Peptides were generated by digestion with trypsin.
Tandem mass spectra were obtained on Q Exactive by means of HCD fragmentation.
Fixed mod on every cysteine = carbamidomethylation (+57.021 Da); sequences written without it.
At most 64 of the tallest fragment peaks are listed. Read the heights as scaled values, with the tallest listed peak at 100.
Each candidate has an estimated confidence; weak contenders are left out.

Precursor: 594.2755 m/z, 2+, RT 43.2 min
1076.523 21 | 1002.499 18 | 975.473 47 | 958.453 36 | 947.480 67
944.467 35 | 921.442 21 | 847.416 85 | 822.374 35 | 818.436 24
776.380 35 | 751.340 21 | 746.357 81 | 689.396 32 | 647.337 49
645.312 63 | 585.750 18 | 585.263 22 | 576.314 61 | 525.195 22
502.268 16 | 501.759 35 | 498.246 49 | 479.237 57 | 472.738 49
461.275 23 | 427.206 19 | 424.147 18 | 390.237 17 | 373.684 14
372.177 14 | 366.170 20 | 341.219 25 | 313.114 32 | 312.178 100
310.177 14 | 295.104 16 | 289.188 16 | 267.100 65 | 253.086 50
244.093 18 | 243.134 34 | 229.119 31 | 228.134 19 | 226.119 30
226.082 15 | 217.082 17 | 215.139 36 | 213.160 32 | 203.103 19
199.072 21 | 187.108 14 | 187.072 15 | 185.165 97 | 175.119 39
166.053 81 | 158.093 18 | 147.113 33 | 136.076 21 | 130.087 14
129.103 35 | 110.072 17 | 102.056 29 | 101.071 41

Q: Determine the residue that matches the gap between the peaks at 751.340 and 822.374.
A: The step is 71.034; alanine (A) has residue mass 71.037 and matches it.

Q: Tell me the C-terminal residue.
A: Methionine, written M.

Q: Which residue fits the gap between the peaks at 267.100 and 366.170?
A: The gap amounts to 99.070; the matching residue is valine (V) at residue mass 99.068.

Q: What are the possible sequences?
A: DQIHEQAVTM(+15.99) (very likely, 90%)

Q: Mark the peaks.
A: 166.05 is y1, 267.10 is y2, 366.17 is y3, 244.09 is b2, 751.34 is b6, 822.37 is b7, 921.44 is b8, 203.10 is y2-CH4SO, 226.08 is b2-H2O, 585.26 is parent-H2O++, 101.07 is imm(Q), 102.06 is imm(E), 110.07 is imm(H)

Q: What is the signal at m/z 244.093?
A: m/z 244.093: b2, the first 2 residues (DQ), charge 1+.

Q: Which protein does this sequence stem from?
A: NBAS subunit of NRZ tethering complex (NBAS, A0A8V0XHP1, Gallus gallus), residues 2002 to 2011.